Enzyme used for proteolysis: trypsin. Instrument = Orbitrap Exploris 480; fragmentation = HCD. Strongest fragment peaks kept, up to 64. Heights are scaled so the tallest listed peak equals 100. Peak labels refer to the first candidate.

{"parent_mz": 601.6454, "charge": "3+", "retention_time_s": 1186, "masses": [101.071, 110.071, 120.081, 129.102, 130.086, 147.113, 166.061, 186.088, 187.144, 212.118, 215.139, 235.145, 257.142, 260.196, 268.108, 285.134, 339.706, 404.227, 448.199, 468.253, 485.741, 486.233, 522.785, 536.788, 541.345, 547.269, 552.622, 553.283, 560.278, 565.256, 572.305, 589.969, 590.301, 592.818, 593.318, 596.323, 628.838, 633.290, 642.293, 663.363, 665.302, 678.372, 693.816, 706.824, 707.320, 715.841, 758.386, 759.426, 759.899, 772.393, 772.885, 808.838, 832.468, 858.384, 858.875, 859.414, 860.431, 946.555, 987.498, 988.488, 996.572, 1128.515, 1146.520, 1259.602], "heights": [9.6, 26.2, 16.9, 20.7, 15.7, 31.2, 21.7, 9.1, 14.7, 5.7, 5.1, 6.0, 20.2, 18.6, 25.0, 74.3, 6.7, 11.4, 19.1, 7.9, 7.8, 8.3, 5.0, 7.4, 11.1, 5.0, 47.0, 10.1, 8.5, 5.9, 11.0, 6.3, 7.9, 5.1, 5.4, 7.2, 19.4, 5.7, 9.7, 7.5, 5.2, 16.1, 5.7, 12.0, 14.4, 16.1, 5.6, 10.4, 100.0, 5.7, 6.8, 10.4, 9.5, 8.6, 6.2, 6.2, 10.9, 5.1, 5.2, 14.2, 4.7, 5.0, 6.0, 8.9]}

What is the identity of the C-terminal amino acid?
Lysine, K.

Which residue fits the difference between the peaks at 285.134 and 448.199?
The gap equals 163.065 and corresponds to tyrosine (Y), which has a residue mass of 163.063.

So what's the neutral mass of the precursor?
Subtract 1.00728 from the m/z and multiply the result by 3: 1801.914 Da.

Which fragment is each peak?
110.071: imm H, 120.081: imm F, 129.102: y1-H2O, 130.086: y1-NH3, 147.113: y1, 187.144: y3²⁺, 215.139: internal TL, 257.142: a2, 260.196: y2, 285.134: b2, 448.199: b3, 547.269: b4, 552.622: y15³⁺, 628.838: y12²⁺, 665.302: b12²⁺, 678.372: y13²⁺, 706.824: b13-H2O²⁺, 707.320: b13-NH3²⁺, 759.426: y8, 759.899: y14²⁺

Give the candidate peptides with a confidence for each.
FHYVPREDGGNGTLLK, 99%